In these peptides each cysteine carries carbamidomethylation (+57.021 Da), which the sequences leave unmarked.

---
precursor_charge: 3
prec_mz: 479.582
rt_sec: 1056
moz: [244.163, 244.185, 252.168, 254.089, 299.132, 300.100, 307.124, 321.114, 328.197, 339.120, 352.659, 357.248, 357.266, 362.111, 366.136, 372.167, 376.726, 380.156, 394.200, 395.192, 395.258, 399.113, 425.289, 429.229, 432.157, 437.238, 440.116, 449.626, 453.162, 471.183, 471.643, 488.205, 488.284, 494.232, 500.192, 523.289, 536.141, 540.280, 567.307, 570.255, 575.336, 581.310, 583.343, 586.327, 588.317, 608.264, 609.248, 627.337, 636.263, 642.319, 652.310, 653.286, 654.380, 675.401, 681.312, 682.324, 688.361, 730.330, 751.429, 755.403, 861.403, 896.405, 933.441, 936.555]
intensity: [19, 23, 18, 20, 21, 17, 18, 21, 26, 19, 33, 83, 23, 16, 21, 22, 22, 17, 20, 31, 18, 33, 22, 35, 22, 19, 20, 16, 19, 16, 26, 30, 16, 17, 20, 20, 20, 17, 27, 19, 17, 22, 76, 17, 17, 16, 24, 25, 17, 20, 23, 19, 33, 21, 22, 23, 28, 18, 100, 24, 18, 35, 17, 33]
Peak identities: {"y2 +PK": 244.163, "y3 +L": 357.248, "y5 +PE": 583.343, "y6 +A": 654.380, "y7 +P": 751.429, "y9 +GK": 936.555, "b3 +SPN": 299.132, "b10-H2O": 933.441, "PAPE internal": 395.192, "PELP internal": 437.238, "PNSDG internal": 471.183}
Candidate: SPNSDGKPAPELPK - 0.99
Modifications: none
Measured neutral mass: 1435.724 Da

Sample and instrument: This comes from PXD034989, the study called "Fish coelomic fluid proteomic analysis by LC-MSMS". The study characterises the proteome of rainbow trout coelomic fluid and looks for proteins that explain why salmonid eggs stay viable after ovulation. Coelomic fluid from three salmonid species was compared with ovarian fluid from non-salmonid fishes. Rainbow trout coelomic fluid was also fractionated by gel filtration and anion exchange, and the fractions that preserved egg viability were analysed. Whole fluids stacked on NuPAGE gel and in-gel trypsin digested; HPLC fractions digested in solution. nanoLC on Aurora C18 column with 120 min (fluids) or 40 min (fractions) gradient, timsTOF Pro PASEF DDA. Digestion enzyme: trypsin. These spectra were measured on timsTOF Pro.